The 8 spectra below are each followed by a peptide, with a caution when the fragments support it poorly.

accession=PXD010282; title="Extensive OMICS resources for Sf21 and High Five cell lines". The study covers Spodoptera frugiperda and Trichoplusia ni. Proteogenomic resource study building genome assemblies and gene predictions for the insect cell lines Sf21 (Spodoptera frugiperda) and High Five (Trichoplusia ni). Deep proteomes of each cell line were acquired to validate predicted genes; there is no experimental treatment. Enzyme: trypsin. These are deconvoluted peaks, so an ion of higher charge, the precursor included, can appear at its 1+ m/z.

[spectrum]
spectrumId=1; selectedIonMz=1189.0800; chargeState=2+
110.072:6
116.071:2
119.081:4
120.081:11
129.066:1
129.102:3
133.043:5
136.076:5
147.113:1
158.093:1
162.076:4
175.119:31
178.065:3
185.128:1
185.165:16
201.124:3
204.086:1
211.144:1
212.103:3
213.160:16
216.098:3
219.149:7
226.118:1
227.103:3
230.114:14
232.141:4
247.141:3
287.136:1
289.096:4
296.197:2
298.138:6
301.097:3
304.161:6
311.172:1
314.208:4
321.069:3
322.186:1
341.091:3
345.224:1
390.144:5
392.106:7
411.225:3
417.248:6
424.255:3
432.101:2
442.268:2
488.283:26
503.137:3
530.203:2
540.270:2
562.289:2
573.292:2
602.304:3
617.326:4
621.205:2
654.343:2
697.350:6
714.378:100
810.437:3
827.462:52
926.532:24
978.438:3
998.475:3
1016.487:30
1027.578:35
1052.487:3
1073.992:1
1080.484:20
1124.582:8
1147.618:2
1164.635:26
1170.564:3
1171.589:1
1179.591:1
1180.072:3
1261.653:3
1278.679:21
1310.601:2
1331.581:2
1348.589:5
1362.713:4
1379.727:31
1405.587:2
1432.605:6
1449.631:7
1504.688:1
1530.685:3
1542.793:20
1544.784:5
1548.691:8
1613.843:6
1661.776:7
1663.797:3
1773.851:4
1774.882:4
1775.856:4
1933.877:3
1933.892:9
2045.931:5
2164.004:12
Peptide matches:
#1 LVTQC[Carbamidomethyl]C[Carbamidomethyl]AYTNHTVLPEALER picked at isotope +2, probability 99%
Formula: C101H163N29O33S2 | Intensity explained: 75% | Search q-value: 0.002 | Residues the ladder does not order: L1-V2
Identified fragments: 175.119: y1, 304.161: y2, 417.248: y3, 488.283: y4, 617.326: y5, 714.378: y6, 827.462: y7, 926.532: y8, 1027.578: y9, 1164.635: y10, 1278.679: y11, 1379.727: y12, 1542.793: y13, 1613.843: y14, 1773.851: y15, 1933.892: y16, 213.160: b2, 314.208: b3, 442.268: b4, 1348.589: b11, 1449.631: b12, 1548.691: b13, 1661.776: b14, 158.093: y1-17, 287.136: y2-17, 697.350: y6-17, 810.437: y7-17, 1147.618: y10-17, 1261.653: y11-17, 1362.713: y12-17, 296.197: b3-18, 424.255: b4-18, 1432.605: b12-17, 1530.685: b13-18, 185.165: a2, 185.128: internal-AL, 201.124: internal-VT, 211.144: internal-LP, 212.103: internal-TQ-18, 216.098: internal-TN, 227.103: internal-PE, 230.114: internal-TQ, 289.096: internal-QC[Carbamidomethyl], 298.138: internal-PEA, 321.069: internal-C[Carbamidomethyl]C[Carbamidomethyl], 390.144: internal-TQC[Carbamidomethyl], 392.106: internal-C[Carbamidomethyl]C[Carbamidomethyl]A, 411.225: internal-LPEA, 540.270: internal-PEALE, 110.072: immonium H, 133.043: immonium C(cam), 136.076: immonium Y

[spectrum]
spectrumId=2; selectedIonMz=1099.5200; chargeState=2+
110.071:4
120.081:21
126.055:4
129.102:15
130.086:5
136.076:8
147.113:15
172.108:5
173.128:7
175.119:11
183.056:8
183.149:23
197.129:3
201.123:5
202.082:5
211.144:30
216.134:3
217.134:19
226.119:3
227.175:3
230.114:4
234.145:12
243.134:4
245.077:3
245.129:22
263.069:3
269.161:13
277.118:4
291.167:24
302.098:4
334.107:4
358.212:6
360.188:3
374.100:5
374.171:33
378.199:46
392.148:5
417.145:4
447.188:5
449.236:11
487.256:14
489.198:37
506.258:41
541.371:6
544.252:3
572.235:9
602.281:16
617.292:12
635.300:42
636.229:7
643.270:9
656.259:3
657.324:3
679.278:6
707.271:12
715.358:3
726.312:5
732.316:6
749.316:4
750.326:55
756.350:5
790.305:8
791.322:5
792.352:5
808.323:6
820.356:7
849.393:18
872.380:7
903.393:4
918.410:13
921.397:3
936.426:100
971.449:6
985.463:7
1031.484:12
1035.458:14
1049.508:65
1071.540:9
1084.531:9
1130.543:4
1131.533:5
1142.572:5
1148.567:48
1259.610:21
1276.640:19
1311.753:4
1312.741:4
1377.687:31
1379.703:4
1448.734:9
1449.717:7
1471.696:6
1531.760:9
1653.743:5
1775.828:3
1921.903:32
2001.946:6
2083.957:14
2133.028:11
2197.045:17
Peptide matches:
#1 IPFEDM[Oxidation]ATQVISVDEGASGSK picked at isotope +1, probability 99%
Formula: C93H149N23O36S | Intensity explained: 72% | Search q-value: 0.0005 | Residues the ladder does not order: Q9-V10
Identified fragments: 147.113: y1, 234.145: y2, 291.167: y3, 378.199: y4, 449.236: y5, 506.258: y6, 635.300: y7, 750.326: y8, 849.393: y9, 936.426: y10, 1049.508: y11, 1276.640: y13, 1377.687: y14, 1448.734: y15, 2083.957: y20, 211.144: b2, 358.212: b3, 487.256: b4, 602.281: b5, 749.316: b6, 820.356: b7, 921.397: b8, 129.102: y1-18, 130.086: y1-17, 216.134: y2-18, 360.188: y4-18, 617.292: y7-18, 732.316: y8-18, 918.410: y10-18, 1259.610: y13-17, 1531.760: y16-64, 1775.828: y18-64, 903.393: b8-18, 985.463: b9-64, 1084.531: b10-64, 183.149: a2, 2197.045: prec, 173.128: internal-IS-28, 201.123: internal-IS, 217.134: internal-PF-28, 230.114: internal-TQ, 245.077: internal-ED, 245.129: internal-PF, 263.069: internal-DM[Oxidation], 277.118: internal-FE, 302.098: internal-DEG, 334.107: internal-DM[Oxidation]A, 374.171: internal-PFE, 392.148: internal-FED, 489.198: internal-PFED, 707.271: internal-PFEDM[Oxidation]A, 120.081: immonium F

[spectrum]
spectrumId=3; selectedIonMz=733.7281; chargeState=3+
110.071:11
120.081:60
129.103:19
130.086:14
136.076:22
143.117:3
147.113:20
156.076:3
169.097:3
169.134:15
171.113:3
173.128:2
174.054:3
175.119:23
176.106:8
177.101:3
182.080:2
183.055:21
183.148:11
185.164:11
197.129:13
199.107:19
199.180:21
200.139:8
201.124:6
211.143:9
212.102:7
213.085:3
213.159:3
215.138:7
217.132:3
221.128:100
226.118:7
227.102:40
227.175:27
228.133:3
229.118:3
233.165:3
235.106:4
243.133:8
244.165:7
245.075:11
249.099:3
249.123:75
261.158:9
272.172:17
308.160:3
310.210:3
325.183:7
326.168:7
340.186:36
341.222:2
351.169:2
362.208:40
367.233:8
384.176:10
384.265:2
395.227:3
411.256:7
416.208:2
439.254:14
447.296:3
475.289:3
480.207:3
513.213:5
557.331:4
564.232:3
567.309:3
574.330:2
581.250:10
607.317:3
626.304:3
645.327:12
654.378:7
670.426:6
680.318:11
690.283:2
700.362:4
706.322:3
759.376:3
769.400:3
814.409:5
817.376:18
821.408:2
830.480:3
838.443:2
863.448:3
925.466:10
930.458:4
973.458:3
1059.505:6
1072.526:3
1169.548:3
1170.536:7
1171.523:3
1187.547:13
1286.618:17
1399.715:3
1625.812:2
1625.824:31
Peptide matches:
#1 TFLIVPELVQELHVW[Dioxidation]TDK, probability 85%
Formula: C103H159N23O30 | Error: +0.1 ppm | Intensity explained: 66% | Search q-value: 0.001 | Residues the ladder does not order: T1-F2, P6-E7, W15-D17
Identified fragments: 147.113: y1, 581.250: y4, 680.318: y5, 817.376: y6, 930.458: y7, 1059.505: y8, 1187.547: y9, 1286.618: y10, 1399.715: y11, 700.362: y11^2, 1625.812: y13, 249.123: b2, 362.208: b3, 475.289: b4, 129.103: y1-18, 130.086: y1-17, 564.232: y4-17, 1169.548: y9-18, 1170.536: y9-17, 221.128: a2, 447.296: a4, 169.134: internal-VP-28, 185.164: internal-IV-28, 197.129: internal-VP, 199.107: internal-PE-28, 199.180: internal-LI-28, 200.139: internal-VQ-28, 213.159: internal-IV, 215.138: internal-EL-28, 227.102: internal-PE, 227.175: internal-LI, 228.133: internal-VQ, 233.165: internal-FL-28, 243.133: internal-EL, 261.158: internal-FL, 308.160: internal-VPE-18, 310.210: internal-IVP, 326.168: internal-VPE, 340.186: internal-PEL, 439.254: internal-IVPE, 567.309: internal-PELVQ, 110.071: immonium H, 120.081: immonium F

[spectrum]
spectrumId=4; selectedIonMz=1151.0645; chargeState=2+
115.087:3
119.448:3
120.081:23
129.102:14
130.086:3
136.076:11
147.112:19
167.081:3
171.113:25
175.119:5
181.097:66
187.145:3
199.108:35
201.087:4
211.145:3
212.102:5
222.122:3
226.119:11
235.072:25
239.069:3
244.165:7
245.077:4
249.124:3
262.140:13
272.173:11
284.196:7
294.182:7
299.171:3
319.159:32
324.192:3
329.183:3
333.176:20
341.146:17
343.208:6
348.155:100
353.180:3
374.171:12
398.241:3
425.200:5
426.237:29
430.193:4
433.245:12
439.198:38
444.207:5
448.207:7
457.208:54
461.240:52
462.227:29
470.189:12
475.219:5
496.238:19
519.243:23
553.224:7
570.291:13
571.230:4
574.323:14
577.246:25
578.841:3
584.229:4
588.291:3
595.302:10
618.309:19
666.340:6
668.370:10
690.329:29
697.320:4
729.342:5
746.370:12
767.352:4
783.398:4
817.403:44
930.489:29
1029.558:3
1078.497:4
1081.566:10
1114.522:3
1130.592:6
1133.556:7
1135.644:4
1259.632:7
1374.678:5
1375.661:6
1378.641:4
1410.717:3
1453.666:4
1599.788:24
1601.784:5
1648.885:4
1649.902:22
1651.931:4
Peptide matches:
#1 [Formyl]-TFPTINPQDETVIAQVAEGDK, probability 90%
Formula: C100H157N25O37 | Error: -1.2 ppm | Intensity explained: 38% | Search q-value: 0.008 | Residues the ladder does not order: T1-P3, I5-N6, P7-Q8
Identified fragments: 147.112: y1, 262.140: y2, 319.159: y3, 448.207: y4, 519.243: y5, 618.309: y6, 746.370: y7, 817.403: y8, 930.489: y9, 1029.558: y10, 1130.592: y11, 1259.632: y12, 1374.678: y13, 1599.788: y15, 374.171: b3, 475.219: b4, 129.102: y1-18, 130.086: y1-17, 430.193: y4-18, 729.342: y7-17, 457.208: b4-18, 570.291: b5-18, 249.124: a2, 284.196: internal-VIA, 299.171: internal-AQV, 329.183: internal-TIN, 341.146: internal-PQD, 426.237: internal-PTIN, 470.189: internal-PQDE, 120.081: immonium F

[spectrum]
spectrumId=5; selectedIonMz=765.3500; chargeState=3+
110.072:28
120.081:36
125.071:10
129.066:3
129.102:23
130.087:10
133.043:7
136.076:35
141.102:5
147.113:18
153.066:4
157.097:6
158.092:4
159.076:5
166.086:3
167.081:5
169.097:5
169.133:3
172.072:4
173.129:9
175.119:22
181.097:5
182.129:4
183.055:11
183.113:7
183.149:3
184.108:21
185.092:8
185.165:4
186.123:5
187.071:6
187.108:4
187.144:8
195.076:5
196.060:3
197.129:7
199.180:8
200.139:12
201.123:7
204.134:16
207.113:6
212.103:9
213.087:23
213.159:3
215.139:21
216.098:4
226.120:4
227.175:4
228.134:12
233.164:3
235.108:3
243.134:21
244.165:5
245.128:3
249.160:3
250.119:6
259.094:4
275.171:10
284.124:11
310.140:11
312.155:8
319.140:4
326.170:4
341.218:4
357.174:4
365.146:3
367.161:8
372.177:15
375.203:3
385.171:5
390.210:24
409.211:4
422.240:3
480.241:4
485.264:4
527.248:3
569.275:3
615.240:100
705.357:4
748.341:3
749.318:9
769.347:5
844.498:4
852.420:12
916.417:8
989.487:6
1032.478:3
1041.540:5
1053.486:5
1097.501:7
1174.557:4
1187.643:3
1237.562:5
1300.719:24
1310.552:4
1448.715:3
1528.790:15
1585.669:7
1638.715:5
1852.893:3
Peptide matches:
#1 NPPDATLTMDGQHFAEM[Oxidation]FAGK, probability 90%
Formula: C99H148N26O33S2 | Error: +6.0 ppm | Intensity explained: 30% | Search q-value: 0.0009 | Protein: Hydroxysteroid dehydrogenase-like protein 2 (LOC118264668, A0A2H1V6V2) | Residues the ladder does not order: N1-P2, P3-L7, T8-Q12, A15-E16
Identified fragments: 147.113: y1, 204.134: y2, 275.171: y3, 422.240: y4, 569.275: y5, 769.347: y7, 916.417: y8, 1053.486: y9, 527.248: y9^2, 1585.669: y14, 212.103: b2, 129.102: y1-18, 130.087: y1-17, 186.123: y2-18, 187.108: y2-17, 705.357: y7-64, 852.420: y8-64, 989.487: y9-64, 1174.557: y11-64, 195.076: b2-17, 184.108: a2, 284.124: internal-PDA, 310.140: internal-PPD, 385.171: internal-PDAT, 110.072: immonium H, 120.081: immonium F

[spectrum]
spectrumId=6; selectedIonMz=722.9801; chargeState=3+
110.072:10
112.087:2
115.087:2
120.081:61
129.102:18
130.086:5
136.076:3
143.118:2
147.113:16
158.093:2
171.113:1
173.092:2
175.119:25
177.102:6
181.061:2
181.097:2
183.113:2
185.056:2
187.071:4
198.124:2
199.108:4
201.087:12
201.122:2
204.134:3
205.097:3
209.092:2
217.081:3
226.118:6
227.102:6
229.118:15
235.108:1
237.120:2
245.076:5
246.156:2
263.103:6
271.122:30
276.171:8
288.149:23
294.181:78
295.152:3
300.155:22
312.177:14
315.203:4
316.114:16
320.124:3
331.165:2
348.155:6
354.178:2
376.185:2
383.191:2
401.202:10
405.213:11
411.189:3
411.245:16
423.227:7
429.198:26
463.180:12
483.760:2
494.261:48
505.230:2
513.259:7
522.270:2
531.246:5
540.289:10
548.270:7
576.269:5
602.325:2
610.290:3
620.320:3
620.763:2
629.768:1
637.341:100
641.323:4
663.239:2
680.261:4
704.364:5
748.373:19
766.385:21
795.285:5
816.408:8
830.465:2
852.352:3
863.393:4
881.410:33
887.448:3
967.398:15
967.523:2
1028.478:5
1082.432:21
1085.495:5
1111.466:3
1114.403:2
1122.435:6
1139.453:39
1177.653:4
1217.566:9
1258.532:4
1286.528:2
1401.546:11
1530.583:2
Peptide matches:
#1 MRPQQN[Ammonia-loss]GGDDGFDEPEVHR, probability 70%
Identified fragments: 175.119: y1, 312.177: y2, 411.245: y3, 540.289: y4, 637.341: y5, 766.385: y6, 881.410: y7, 1028.478: y8, 1085.495: y9, 288.149: b2, 513.259: b4, 641.323: b5, 967.398: b9, 1082.432: b10, 1139.453: b11, 1286.528: b12, 1401.546: b13, 1530.583: b14, 158.093: y1-17, 295.152: y2-17, 620.320: y5-17, 748.373: y6-18, 863.393: y7-18, 271.122: b2-17, 1122.435: b11-17, 1258.532: a12, 177.102: internal-GF-28, 198.124: internal-PQ-28, 199.108: internal-EP-28, 201.122: internal-EV-28, 205.097: internal-GF, 209.092: internal-EP-18, 217.081: internal-DE-28, 226.118: internal-PQ, 227.102: internal-EP, 229.118: internal-EV, 235.108: internal-FD-28, 245.076: internal-DE, 263.103: internal-FD, 320.124: internal-DGF, 354.178: internal-PQQ, 110.072: immonium H, 112.087: immonium R-17, 120.081: immonium F

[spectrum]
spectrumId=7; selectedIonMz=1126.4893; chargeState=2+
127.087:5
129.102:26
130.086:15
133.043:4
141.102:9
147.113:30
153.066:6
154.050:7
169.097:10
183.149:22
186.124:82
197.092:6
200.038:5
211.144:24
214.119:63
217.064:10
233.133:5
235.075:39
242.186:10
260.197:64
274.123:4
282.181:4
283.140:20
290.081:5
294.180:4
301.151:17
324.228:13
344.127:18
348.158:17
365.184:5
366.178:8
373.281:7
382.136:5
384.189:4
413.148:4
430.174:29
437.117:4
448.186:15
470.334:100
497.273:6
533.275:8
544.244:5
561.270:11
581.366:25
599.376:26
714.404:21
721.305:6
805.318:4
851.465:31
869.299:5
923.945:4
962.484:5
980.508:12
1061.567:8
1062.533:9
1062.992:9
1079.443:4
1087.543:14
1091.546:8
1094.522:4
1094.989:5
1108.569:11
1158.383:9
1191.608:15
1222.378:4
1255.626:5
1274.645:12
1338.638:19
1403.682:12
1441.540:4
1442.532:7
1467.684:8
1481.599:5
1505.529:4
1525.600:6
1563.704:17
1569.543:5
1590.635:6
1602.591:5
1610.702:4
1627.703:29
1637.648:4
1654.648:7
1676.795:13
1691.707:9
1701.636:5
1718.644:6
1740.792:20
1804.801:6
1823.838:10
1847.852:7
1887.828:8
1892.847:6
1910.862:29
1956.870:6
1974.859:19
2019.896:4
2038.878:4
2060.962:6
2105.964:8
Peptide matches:
#1 NVSM[Oxidation]LC[Carbamidomethyl]EM[Dioxidation]MQEHDEPILK, probability 60%
#2 NVSM[Oxidation]LC[Carbamidomethyl]EMM[Dioxidation]QEHDEPILK, probability 30%
Identified fragments for the leading candidate: 147.113: y1, 260.197: y2, 373.281: y3, 470.334: y4, 599.376: y5, 714.404: y6, 851.465: y7, 980.508: y8, 1108.569: y9, 1691.707: y13, 1804.801: y14, 2038.878: y16, 214.119: b2, 301.151: b3, 448.186: b4, 561.270: b5, 721.305: b6, 129.102: y1-18, 130.086: y1-17, 242.186: y2-18, 581.366: y5-18, 1091.546: y9-17, 1887.828: y15-64, 1974.859: y16-64, 197.092: b2-17, 283.140: b3-18, 384.189: b4-64, 430.174: b4-18, 497.273: b5-64, 544.244: b5-17, 1718.644: b14-64, 186.124: a2, 533.275: a5, 183.149: internal-PI-28, 211.144: internal-PI, 217.064: internal-SM[Oxidation]-18, 235.075: internal-SM[Oxidation], 274.123: internal-LC[Carbamidomethyl], 290.081: internal-C[Carbamidomethyl]E, 324.228: internal-PIL, 348.158: internal-SM[Oxidation]L, 382.136: internal-EHD, 133.043: immonium C(cam)

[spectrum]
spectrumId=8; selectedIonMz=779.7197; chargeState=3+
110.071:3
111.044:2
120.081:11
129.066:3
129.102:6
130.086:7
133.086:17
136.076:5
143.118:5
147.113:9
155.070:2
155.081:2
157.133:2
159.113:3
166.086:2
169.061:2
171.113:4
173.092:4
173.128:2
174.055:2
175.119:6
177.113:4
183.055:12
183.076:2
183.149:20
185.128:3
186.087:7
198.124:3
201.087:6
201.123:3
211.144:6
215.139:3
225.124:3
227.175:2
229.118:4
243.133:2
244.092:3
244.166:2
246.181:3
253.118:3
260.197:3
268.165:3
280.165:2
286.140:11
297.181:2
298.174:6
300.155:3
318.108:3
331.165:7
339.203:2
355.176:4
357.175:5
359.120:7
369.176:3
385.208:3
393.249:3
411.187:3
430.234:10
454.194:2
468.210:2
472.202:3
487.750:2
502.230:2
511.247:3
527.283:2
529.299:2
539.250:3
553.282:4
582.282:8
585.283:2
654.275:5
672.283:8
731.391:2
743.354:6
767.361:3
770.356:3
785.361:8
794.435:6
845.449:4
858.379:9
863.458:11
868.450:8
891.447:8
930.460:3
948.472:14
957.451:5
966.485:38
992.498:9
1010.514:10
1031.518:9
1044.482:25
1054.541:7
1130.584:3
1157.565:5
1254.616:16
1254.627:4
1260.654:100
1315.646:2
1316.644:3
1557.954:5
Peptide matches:
#1 EALDGADILGQPISVDW[Trp->Kynurenin]C[Carbamidomethyl]FVK, probability 90%
Formula: C104H161N25O34S | Error: +0.6 ppm | Intensity explained: 30% | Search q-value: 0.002 | Protein: RNA-binding protein 8A (LOC118279860, A0A2H1W6J9) | Residues the ladder does not order: E1-A2, L3-D7, L9-Q11
Identified fragments: 147.113: y1, 246.181: y2, 393.249: y3, 553.282: y4, 743.354: y5, 858.379: y6, 957.451: y7, 1044.482: y8, 1157.565: y9, 1254.616: y10, 201.087: b2, 672.283: b7, 785.361: b8, 129.102: y1-18, 130.086: y1-17, 183.076: b2-18, 411.187: b4-18, 468.210: b5-18, 539.250: b6-18, 654.275: b7-18, 767.361: b8-18, 173.092: a2, 244.092: internal-DGA, 280.165: internal-PIS-18, 286.140: internal-LDG, 298.174: internal-PIS, 300.155: internal-ALD, 339.203: internal-QPI, 357.175: internal-ALDG, 359.120: internal-DGAD, 120.081: immonium F